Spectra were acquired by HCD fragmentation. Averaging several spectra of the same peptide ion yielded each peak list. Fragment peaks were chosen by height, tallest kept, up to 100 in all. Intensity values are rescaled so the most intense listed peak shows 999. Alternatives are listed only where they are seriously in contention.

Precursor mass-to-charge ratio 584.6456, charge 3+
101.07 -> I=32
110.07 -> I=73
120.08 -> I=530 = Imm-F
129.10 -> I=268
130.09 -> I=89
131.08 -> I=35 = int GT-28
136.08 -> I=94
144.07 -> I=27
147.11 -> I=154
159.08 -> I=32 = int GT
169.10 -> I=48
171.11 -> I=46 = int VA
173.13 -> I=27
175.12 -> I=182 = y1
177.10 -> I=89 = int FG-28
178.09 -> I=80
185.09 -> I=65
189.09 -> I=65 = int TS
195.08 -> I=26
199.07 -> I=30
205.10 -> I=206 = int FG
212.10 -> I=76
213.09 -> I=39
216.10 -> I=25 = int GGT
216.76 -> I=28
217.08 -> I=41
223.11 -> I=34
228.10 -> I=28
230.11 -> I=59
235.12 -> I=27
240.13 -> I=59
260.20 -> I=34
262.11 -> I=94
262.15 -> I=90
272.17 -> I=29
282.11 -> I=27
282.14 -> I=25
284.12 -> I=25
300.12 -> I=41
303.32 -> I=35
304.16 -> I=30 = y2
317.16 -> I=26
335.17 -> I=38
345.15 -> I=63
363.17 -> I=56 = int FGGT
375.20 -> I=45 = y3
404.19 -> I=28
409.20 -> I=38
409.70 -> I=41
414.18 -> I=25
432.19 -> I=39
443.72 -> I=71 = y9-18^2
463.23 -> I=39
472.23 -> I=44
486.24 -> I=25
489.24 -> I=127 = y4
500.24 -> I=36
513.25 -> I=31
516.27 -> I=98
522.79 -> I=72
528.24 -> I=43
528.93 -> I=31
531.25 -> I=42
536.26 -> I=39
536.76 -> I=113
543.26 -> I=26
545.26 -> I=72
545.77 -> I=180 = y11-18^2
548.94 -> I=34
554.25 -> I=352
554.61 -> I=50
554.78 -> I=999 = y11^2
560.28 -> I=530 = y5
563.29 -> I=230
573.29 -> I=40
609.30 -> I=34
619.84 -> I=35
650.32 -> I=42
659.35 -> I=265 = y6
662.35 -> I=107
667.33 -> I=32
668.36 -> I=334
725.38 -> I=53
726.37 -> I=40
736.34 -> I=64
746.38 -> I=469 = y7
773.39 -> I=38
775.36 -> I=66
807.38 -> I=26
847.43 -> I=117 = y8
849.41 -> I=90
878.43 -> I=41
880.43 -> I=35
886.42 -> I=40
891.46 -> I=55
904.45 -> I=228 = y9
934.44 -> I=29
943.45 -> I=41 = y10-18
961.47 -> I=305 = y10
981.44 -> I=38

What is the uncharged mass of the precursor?
From (m/z − 1.00728) × 3 we get 1750.915 Da.

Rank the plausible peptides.
1. M[+15.9949]RVLKFGGTSVANAER	very high, 99%

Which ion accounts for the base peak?
m/z 554.78 = y11^2; the last 11 residues (FGGTSVANAER), charge 2+.